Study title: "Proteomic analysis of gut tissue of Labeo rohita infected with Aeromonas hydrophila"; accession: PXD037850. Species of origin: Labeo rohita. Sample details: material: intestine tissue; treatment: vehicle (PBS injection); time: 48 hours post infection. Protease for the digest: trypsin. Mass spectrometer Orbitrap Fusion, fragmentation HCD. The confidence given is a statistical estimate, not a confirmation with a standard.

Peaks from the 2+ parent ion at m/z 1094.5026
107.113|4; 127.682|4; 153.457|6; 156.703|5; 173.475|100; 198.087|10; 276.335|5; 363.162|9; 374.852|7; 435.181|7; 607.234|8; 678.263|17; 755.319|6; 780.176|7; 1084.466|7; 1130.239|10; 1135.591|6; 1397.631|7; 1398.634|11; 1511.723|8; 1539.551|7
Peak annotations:
y9 1084.466
y12 1397.631
b3 363.162
b5 607.234
b6 678.263
b2-H2O 198.087
y12 M+1 1398.634
First choice: (+43.01)-TAFDEAIAELDSLNEESYK
Conf.: 40%
Close rivals: none
Precursor neutral mass: 2186.991 Da